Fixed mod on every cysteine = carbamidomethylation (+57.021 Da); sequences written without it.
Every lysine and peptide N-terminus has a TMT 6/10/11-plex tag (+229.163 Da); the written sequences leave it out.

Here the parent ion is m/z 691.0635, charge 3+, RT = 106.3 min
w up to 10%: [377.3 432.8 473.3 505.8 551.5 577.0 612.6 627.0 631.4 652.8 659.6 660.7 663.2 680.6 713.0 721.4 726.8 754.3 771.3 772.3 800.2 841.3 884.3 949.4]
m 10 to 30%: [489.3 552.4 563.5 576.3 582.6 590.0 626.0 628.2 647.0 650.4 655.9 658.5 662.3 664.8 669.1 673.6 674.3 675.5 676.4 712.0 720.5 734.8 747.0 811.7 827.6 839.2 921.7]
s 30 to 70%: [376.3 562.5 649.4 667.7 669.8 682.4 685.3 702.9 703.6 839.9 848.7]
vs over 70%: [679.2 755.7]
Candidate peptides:
* EHAAIILWSTASWK - very high, 99%
PTMs: only the fixed ones
Formula: C92[13C]8H153N21[15N]2O24
Calculated monoisotopic mass: 2070.1668 Da
Mass error: +0.9 ppm
Bond coverage: 8 of 13
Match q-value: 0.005
From protein: Elongator complex protein 2 (Elp2, Q91WG4)
Residues: 592-605
Precursor neutral mass: 2070.169 Da
Order not fixed by the main ion series: E1-I6
Ions assigned: {"376.3": "y1", "377.3": "y1 isotope", "432.8": "b6²⁺", "489.3": "b7²⁺", "562.5": "y2", "563.5": "y2 isotope", "582.6": "b8²⁺", "626.0": "b9²⁺", "631.4": "y3-H2O", "649.4": "y3", "650.4": "y3 isotope", "676.4": "b10²⁺", "685.3": "precursor-H2O³⁺", "712.0": "b11²⁺", "720.5": "y4", "721.4": "y4 isotope", "755.7": "b12²⁺", "848.7": "b13²⁺"}

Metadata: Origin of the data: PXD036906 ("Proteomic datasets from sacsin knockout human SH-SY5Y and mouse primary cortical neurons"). The sample analysed here came from Mus musculus. Proteins were subjected to digestion with trypsin. Fragmentation by CID. The fragment scans are low resolution (about ±0.5 m/z).